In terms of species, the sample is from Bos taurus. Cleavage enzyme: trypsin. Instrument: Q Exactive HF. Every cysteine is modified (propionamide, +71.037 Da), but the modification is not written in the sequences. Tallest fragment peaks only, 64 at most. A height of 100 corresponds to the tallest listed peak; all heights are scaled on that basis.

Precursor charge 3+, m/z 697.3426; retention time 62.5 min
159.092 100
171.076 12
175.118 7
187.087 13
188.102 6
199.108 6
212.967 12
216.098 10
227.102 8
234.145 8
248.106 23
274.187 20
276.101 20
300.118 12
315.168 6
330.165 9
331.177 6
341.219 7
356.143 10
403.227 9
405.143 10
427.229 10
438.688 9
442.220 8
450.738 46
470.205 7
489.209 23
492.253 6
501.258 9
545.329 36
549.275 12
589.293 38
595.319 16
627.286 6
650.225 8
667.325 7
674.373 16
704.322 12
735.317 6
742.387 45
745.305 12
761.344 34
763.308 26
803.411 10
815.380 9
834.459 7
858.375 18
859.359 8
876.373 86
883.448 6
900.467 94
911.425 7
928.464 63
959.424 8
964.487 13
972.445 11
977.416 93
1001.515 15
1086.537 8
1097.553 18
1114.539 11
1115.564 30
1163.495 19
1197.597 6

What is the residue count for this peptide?
The peptide is 19 residues long.

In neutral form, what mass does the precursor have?
Using (m/z − 1.00728) × 3, the mass is 2089.006 Da.

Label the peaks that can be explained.
* 234.145 = y2 +SK
* 545.329 = y5 +PTL
* 674.373 = y6 +E
* 803.411 = y7 +E
* 900.467 = y8 +P
* 450.738 = y8²⁺
* 1001.515 = y9 +T
* 501.258 = y9²⁺
* 1115.564 = y10 +N
* 276.101 = b2 +TC
* 405.143 = b3 +E
* 650.225 = b6 +MGG
* 763.308 = b7 +L
* 883.448 = y8-NH3
* 442.220 = y8-NH3²⁺
* 492.253 = y9-H2O²⁺
* 1097.553 = y10-H2O
* 549.275 = y10-H2O²⁺
* 1197.597 = y11-NH3
* 745.305 = b7-H2O
* 248.106 = a2
* 735.317 = a7
* 315.168 = internal VNT
* 341.219 = internal GGLL
* 356.143 = internal PEE
* 667.325 = internal PEEPTL

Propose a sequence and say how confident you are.
TCEMGGLLVNTPEEPTLSK
How sure: very strong

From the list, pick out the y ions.
y2, y5, y6, y7, y8, y9 and y10.

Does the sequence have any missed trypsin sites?
No missed sites.

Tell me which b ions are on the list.
b2, b3, b6 and b7.